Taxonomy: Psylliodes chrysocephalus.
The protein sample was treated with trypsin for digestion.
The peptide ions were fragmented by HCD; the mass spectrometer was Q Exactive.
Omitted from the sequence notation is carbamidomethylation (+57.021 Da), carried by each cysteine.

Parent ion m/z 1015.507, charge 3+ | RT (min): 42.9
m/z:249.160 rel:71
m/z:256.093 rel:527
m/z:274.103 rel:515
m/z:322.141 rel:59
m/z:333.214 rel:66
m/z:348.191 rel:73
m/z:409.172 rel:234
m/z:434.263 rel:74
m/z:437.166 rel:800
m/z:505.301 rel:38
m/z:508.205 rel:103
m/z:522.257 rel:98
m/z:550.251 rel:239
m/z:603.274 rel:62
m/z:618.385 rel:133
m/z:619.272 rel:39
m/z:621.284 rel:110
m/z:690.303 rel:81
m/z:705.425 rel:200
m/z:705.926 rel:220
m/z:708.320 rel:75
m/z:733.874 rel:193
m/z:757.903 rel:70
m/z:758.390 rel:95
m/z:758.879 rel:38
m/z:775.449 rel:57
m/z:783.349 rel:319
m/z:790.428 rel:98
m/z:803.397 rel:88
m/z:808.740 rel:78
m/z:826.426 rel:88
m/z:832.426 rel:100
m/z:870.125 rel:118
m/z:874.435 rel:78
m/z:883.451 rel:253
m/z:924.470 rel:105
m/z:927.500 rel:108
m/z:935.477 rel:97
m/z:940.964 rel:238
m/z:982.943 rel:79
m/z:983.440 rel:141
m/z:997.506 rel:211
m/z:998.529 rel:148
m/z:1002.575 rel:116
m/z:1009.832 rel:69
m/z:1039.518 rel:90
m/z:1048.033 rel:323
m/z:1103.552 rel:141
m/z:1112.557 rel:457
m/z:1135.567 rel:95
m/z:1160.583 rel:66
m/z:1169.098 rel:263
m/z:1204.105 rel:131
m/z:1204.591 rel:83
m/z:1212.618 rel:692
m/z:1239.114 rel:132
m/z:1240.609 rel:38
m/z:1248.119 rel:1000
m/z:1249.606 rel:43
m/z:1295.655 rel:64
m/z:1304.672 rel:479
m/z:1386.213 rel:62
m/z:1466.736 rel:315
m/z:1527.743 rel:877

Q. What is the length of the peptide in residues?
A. 29 residues long.

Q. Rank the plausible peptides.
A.
1. DSAYIASLETLDNGKPYAHAHGDLATSVK: 99%

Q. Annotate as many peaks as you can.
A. 256.09 [b3-H2O], 274.10 [b3], 322.14 [internal-SAY], 333.21 [y3], 348.19 [internal-AYI], 409.17 [a4], 434.26 [y4], 437.17 [b4], 505.30 [y5], 522.26 [a5], 550.25 [b5], 603.27 [b6-H2O], 618.39 [y6], 621.28 [b6], 690.30 [b7-H2O], 708.32 [b7], 733.87 [y14(2+)], 790.43 [y8], 803.40 [b8-H2O], 826.43 [y16(2+)], 874.44 [y17-H2O(2+)], 883.45 [y17(2+)], 924.47 [y26(3+)], 927.50 [y9], 940.96 [y18(2+)], 997.51 [y19(2+)], 998.53 [y10], 1009.83 [parent-NH3(3+)], 1039.52 [y20-NH3(2+)], 1048.03 [y20(2+)], 1103.55 [y21-H2O(2+)], 1112.56 [y21(2+)], 1135.57 [y11], 1160.58 [y22-NH3(2+)], 1169.10 [y22(2+)], 1204.11 [y23-NH3(2+)], 1212.62 [y23(2+)], 1239.11 [y24-H2O(2+)], 1248.12 [y24(2+)], 1295.66 [y25-H2O(2+)], 1304.67 [y25(2+)], 1386.21 [y26(2+)], 1466.74 [y14]